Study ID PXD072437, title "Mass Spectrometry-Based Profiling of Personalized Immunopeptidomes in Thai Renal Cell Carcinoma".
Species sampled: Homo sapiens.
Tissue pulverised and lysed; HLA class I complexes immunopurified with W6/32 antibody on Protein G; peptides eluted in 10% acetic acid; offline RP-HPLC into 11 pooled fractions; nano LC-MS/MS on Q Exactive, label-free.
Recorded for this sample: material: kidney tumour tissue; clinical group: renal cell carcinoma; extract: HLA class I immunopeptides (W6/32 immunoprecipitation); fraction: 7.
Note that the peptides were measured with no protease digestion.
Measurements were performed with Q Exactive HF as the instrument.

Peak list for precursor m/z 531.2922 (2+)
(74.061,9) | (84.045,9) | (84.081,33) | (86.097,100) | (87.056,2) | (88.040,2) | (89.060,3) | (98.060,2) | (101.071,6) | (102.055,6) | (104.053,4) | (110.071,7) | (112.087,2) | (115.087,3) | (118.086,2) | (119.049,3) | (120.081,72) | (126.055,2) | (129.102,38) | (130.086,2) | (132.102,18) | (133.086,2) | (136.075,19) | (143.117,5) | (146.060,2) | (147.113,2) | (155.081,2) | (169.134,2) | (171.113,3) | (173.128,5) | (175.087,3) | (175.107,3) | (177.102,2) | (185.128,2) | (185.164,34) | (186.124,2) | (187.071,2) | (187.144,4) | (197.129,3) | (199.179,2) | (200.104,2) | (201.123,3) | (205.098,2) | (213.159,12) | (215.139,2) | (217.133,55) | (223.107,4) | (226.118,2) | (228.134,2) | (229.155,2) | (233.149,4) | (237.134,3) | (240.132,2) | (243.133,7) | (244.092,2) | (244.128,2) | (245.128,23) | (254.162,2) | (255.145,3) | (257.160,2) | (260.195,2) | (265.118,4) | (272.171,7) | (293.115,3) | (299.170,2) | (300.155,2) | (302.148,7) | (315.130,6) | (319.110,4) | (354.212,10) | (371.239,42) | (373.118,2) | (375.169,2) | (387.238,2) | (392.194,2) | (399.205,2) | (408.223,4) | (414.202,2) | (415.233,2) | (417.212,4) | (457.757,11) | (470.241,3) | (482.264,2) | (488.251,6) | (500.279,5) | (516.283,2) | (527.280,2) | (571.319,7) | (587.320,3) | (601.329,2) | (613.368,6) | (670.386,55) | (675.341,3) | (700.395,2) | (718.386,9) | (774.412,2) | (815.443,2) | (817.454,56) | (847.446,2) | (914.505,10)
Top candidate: FPFGLEPRV
Assignment confidence: very high
Monoisotopic mass: 1060.5706 Da; Mass error: -0.7 ppm; Explained intensity: 58%; Backbone bonds with an ion: 7 of 8; Protein's organism: Homo sapiens; Residues whose order the peaks leave open: P7-R8
Matched peaks: y1 +V = 118.086; y3 +PR = 371.239; y4 +E = 500.279; y5 +L = 613.368; y6 +G = 670.386; y7 +F = 817.454; y8 +P = 914.505; y8 2+ = 457.757; b2 +FP = 245.128; b3 +F = 392.194; y2-NH3 = 257.160; y3-NH3 = 354.212; a2 = 217.133; internal GL-CO = 143.117; internal GL = 171.113; internal FG-CO = 177.102; internal FG = 205.098; internal LE-CO = 215.139; internal LE = 243.133; internal PR = 254.162; internal GLE = 300.155; internal PFG = 302.148; internal PFGL = 415.233; imm. E-H2O = 84.045; imm. L/I = 86.097; imm. E = 102.055; imm. R-NH3 = 112.087; imm. F = 120.081